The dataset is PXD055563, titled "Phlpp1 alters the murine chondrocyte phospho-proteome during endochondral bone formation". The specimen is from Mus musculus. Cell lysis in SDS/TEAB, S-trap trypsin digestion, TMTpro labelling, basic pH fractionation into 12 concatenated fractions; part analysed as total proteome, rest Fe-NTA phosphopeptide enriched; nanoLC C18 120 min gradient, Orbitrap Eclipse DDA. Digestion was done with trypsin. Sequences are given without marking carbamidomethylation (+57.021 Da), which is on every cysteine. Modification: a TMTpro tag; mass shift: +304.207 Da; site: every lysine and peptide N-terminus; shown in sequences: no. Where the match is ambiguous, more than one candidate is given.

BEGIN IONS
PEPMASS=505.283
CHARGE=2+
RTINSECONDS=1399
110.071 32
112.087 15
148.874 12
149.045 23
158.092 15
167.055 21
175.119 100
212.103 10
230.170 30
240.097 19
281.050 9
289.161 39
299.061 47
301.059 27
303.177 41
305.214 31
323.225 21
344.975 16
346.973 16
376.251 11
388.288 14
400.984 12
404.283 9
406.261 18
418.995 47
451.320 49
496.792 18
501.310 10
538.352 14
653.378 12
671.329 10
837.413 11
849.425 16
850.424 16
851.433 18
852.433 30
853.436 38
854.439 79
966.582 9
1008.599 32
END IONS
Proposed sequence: TLSDGGR
Confidence: 0.75
Neutral mass: 1008.551 Da
Peak identities:
y(1)	175.119
y(3)	289.161
b(1)	406.261
y(1)-NH3	158.092
imm R-NH3	112.087
cleaved tag	305.214